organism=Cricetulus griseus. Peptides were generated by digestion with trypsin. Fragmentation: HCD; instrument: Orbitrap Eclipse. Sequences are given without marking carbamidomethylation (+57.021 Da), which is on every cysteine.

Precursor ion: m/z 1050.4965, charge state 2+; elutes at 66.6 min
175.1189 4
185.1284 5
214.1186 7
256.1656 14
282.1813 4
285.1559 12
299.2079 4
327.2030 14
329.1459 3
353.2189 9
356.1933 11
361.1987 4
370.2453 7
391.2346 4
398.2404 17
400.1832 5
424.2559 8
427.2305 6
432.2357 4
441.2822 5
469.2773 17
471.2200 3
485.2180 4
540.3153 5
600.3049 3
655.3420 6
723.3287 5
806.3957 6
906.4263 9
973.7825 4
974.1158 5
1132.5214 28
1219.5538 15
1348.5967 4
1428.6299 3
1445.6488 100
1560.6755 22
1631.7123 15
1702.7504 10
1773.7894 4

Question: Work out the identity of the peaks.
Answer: 175.12 y1 +R | 361.20 y2 +W | 432.24 y3 +A | 906.43 y8 | 1132.52 y10 +PE | 1219.55 y11 +S | 1348.60 y12 +E | 1445.65 y13 +P | 723.33 y13^2+ | 1560.68 y14 +D | 1631.71 y15 +A | 1702.75 y16 +A | 1773.79 y17 +A | 185.13 b2 +AL | 256.17 b3 +A | 327.20 b4 +A | 398.24 b5 +A | 469.28 b6 +A | 540.32 b7 +A | 655.34 b8 +D | 1428.63 y13-NH3 | 299.21 a4 | 370.25 a5 | 441.28 a6 | 214.12 AAA internal | 285.16 AAAA internal | 329.15 AAAD internal

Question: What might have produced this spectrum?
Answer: ALAAAAADPESPEGGCSLAWR
Assignment confidence: almost certain, 99%
Also possible: n/a